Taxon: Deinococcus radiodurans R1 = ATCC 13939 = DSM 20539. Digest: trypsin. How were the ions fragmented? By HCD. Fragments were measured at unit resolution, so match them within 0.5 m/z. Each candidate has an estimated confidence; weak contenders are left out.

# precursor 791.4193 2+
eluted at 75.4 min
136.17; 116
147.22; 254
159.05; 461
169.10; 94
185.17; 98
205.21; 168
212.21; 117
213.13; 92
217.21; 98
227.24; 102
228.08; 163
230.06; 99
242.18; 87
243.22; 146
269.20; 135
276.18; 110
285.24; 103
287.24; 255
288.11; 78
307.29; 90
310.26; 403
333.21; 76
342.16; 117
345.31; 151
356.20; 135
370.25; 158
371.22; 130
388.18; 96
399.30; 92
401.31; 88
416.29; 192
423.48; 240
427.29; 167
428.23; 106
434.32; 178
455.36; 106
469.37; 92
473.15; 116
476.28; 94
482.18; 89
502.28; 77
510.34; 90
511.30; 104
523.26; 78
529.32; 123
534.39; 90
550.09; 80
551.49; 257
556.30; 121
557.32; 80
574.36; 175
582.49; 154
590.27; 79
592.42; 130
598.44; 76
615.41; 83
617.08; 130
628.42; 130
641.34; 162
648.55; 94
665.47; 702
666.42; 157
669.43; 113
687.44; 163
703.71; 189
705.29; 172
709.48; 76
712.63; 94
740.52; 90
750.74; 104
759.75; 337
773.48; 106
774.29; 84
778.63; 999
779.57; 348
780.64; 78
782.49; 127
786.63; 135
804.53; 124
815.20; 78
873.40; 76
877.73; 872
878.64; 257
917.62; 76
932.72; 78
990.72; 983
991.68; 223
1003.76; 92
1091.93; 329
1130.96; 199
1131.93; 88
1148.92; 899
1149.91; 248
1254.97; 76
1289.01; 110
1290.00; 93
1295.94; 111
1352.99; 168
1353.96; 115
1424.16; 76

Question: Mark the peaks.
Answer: 778.63 y6; 990.72 y8; 1148.92 y10; 877.73 y7; 665.47 y5; 159.05 b2; 310.26 y2; 779.57 y6 iso1; 1091.93 y9; 551.49 y4; 878.64 y7 iso1; 287.24 b4; 147.22 y1; 1149.91 y10 iso1; 423.48 y3; 991.68 y8 iso1; 416.29 b5-H2O; 434.32 b5; 574.36 b7-H2O; 705.29 b8; 1352.99 y12; 687.44 b8-H2O; 666.42 y5 iso1; 269.20 b4-H2O; 592.42 b7; 782.49 parent-H2O 2+; 804.53 b9; 212.21 b3-H2O; 136.17 Y immonium; 1353.96 y12 iso1; 1295.94 y11; 230.06 b3; 712.63 y13 2+; 648.55 y11 2+ or y5-NH3; 534.39 y4-NH3; 917.62 b10; 1254.97 b13-H2O

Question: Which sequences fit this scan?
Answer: SAAGM[+15.9949]GTLVLNQLYK
Estimated confidence: almost certain, 99%

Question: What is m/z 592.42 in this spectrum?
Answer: Identity of m/z 592.42: b7 - the first 7 residues (SAAGMGT), charge 1+.

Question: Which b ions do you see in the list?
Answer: b2, b3, b4, b5, b7, b8, b9 and b10.

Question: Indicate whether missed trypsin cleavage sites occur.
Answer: Missed sites: 0.